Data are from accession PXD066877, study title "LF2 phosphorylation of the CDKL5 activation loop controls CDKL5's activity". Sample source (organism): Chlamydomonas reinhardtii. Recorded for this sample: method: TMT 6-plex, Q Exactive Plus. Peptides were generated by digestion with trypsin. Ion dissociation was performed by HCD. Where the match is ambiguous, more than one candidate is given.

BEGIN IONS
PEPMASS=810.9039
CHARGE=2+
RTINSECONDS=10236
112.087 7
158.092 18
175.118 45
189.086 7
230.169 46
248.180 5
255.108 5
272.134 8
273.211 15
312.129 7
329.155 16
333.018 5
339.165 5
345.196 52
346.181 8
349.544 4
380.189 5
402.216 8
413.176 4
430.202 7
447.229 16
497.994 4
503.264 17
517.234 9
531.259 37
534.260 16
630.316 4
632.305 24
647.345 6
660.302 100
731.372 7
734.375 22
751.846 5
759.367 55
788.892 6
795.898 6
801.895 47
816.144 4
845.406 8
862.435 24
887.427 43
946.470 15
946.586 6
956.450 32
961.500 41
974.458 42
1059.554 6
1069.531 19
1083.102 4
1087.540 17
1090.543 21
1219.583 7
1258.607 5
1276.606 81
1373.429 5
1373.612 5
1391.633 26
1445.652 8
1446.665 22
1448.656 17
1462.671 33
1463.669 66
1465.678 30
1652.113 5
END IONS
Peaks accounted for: R-NH3 immonium at 112.09, y1-NH3 at 158.09, y1 at 175.12, internal-ST at 189.09, tag ion at 230.17, y2-NH3 at 272.13, y3-NH3 at 329.16, b1 at 345.20, y3 at 346.18, b2 at 402.22, y4-NH3 at 430.20, y4 at 447.23, a3 at 503.26, y5-NH3 at 517.23, b3 at 531.26, y5 at 534.26, y6-NH3 at 630.32, a4 at 632.31, y6 at 647.35, b4 at 660.30, a5 at 731.37, y7 at 734.38, b5 at 759.37, parent-H2O++ at 801.90, y8-NH3 at 845.41, y8 at 862.44, b6 at 887.43, b7-H2O at 956.45, y9 at 961.50, b7 at 974.46, b8-H2O at 1069.53, b8 at 1087.54, y10 at 1090.54, y11 at 1219.58, y12 at 1276.61
Sequence: (+229.16)-DGEEVQSISTGNR (firm, 99%)
Chemical formula: C62[13C]4H110N19[15N]O27
Explained intensity: 74%
Backbone bonds with an ion: 11 of 12
Neutral mass: 1619.793 Da